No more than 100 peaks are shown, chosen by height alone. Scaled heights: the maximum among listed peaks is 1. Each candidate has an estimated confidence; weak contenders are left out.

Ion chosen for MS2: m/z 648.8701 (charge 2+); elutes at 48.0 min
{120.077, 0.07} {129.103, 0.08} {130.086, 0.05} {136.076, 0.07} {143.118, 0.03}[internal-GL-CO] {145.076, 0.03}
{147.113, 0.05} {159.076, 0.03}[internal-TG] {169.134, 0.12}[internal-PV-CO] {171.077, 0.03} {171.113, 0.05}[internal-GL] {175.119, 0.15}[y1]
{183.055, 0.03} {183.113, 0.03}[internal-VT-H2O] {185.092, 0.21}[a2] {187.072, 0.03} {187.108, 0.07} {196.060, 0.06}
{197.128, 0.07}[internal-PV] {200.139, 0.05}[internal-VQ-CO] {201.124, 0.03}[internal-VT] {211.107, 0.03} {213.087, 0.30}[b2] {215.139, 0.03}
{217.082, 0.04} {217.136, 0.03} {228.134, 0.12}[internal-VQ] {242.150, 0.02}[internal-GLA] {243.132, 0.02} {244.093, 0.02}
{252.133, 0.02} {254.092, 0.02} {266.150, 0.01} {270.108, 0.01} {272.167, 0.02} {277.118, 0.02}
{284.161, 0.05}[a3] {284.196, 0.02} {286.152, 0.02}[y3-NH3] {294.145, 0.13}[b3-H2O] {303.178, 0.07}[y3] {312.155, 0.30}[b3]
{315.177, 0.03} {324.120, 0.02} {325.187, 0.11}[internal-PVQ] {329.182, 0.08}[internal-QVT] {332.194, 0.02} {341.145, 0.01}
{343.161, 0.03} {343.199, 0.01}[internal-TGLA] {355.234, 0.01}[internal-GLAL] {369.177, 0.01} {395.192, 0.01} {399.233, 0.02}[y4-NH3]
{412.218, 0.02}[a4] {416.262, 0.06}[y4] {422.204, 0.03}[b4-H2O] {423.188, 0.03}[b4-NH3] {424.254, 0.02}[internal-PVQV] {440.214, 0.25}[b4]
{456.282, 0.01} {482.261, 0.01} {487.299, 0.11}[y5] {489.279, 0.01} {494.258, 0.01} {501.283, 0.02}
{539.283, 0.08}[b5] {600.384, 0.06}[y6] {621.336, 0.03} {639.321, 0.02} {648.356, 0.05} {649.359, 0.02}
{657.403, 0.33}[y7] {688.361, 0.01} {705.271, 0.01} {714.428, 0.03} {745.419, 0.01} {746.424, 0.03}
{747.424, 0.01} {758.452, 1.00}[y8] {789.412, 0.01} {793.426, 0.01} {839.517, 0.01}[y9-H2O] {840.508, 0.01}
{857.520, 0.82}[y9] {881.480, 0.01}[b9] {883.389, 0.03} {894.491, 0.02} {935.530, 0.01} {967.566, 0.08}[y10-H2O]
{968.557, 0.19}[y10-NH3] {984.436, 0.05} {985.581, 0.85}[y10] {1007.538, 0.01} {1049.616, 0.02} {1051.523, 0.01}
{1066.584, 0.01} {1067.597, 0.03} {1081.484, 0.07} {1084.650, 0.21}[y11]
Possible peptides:
1) DPVQVTGLALGAR	confident
Chemical formula: C56H97N17O18; Precursor error: +4.5 ppm; Cleavages seen: 10 of 12; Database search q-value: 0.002; Species: Candidatus Methylomirabilis; Observed mass: 1295.726 Da; Cleavage: one end was not made by the enzyme

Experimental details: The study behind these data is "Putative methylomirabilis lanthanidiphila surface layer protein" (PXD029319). Origin (species): Candidatus Methylomirabilis lanthanidiphila. The study asks what gives Methylomirabilis lanthanidiphila its polygonal cell shape and identifies its surface layer (S-layer) protein. S-layer patches were enriched from an anaerobic methane-oxidizing bioreactor enrichment culture by SDS boiling and ultracentrifugation, then digested in solution and analysed by shotgun proteomics, including a check for glycosylation. The sample: material: enriched S-layer patches from bioreactor enrichment culture; medium: nitrite mineral medium with methane; extract: S-layer enrichment (SDS boiling, ultracentrifugation). Proteolytic enzyme: trypsin. For these measurements the instrument was Q Exactive.